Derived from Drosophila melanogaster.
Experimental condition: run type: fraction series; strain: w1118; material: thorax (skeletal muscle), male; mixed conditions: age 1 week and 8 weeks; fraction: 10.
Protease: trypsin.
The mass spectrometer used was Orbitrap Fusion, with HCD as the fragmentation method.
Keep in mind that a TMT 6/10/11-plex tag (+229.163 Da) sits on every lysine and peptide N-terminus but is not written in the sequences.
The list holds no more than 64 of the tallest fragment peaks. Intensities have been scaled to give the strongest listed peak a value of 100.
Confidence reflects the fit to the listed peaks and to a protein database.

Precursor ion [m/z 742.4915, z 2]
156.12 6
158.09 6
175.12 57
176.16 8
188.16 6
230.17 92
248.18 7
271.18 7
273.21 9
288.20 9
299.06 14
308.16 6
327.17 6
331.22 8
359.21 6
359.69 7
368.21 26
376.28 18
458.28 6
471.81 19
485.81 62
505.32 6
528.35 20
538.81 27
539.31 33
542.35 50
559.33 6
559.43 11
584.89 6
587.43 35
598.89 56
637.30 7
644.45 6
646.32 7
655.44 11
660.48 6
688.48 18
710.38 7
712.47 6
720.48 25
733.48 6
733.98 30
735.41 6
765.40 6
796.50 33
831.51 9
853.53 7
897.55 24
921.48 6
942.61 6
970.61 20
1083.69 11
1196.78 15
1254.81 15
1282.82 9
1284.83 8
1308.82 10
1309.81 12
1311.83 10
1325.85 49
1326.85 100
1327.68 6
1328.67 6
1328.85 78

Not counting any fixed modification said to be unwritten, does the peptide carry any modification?
No, nothing to report.

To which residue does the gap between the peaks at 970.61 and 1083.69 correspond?
The interval measures 113.08 and matches leucine or isoleucine (L/I), residue mass 113.08.

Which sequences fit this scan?
KTPGQILIR, 98%

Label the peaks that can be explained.
cleaved tag at 230.17; b5 2+ at 485.81; y1 at 175.12; b7 2+ at 598.89; b6 2+ at 542.35; b1 at 587.43; y7 at 796.50; precursor-NH3 2+ at 733.98; y8 at 897.55; b5 at 970.61; b2 at 688.48; b7 at 1196.78; b6 at 1083.69; a1 at 559.43; b8 2+ at 655.44; y2 at 288.20; y2-NH3 at 271.18; y1-NH3 at 158.09; precursor-H2O 2+ at 733.48; a2 at 660.48; a5 at 942.61

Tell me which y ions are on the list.
y1, y2, y7 and y8.

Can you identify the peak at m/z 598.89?
What appears at m/z 598.89 is b7 2+, namely the first 7 residues (KTPGQIL), charge 2+.

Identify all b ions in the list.
b1, b2, b5, b6, b7 and b8.

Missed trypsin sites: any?
1, on the C-terminal side of K1.